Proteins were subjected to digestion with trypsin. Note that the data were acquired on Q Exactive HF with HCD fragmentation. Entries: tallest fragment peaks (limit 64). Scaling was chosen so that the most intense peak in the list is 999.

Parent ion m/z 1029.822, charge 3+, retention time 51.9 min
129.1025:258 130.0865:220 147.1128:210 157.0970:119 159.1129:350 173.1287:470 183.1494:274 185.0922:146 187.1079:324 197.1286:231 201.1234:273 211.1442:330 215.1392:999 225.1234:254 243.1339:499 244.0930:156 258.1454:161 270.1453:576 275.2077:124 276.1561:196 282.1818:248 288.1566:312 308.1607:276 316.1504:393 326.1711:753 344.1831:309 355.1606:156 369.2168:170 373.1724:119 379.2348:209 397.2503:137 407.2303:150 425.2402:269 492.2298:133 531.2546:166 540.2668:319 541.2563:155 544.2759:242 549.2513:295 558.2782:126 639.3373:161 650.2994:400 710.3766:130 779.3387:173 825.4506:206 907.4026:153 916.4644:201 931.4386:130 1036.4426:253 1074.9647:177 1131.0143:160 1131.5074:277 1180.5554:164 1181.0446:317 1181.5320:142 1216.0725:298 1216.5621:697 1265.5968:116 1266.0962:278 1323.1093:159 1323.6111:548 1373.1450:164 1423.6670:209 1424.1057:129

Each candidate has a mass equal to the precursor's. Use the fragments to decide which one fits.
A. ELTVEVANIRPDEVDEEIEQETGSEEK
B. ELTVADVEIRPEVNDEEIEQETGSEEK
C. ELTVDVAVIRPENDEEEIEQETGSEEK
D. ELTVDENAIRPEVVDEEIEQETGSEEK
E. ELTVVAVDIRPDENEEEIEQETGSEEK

Which one? C, ELTVDVAVIRPENDEEEIEQETGSEEK. Matched b and y fragment ions: 11 for A, 12 for B, 16 for C, 13 for D and 12 for E.

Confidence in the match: confident
Peak annotations:
215.1392 a2
326.1711 b3-H2O
243.1339 b2
173.1287 TV-CO internal
650.2994 y6
316.1504 TVD internal
540.2668 b5-H2O
344.1831 b3
1216.0725 y21²⁺
549.2513 y5
1266.0962 y22²⁺ M+1
1131.5074 y10-H2O
201.1234 TV internal
425.2402 b4-H2O
129.1025 y1-H2O
225.1234 b2-H2O
1036.4426 y9
130.0865 y1-NH3
147.1128 y1
276.1561 y2
779.3387 y7
1180.5554 y20²⁺
258.1454 y2-H2O
639.3373 b6-H2O
1131.0143 y19²⁺
1323.1093 y23²⁺
244.0930 EN internal
907.4026 y8
492.2298 y4
710.3766 b7-H2O
558.2782 b5
1265.5968 y22²⁺